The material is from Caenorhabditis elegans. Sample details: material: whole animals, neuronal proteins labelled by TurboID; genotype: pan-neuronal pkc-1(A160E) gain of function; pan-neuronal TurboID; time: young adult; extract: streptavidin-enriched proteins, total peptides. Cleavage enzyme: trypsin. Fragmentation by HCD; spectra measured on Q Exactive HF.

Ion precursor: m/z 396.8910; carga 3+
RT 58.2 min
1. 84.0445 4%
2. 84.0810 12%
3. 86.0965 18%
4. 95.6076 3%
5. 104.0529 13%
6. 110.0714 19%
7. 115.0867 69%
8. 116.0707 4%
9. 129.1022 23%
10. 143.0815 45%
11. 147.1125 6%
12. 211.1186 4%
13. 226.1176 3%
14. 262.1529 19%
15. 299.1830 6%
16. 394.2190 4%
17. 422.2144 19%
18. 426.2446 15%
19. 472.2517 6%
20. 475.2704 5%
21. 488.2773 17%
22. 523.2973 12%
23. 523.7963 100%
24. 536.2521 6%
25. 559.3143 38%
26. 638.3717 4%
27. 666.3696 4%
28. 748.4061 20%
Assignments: 116.0707 y1, 426.2446 y4, 523.2973 y5, 262.1529 y5(2+), 748.4061 y8, 488.2773 y10(2+), 523.7963 y11(2+), 559.3143 y12(2+), 143.0815 b2, 666.3696 b8, 115.0867 a2, 638.3717 a8, 226.1176 int(PGA), 299.1830 int(AAR)
Best match: AAAARPGAPGPRP 0.99
Modified residues: none; Error: -1.0 ppm; Neutral mass: 1187.651 Da; Order not shown by the fragments: A4-R5, P6-A8, G10-R12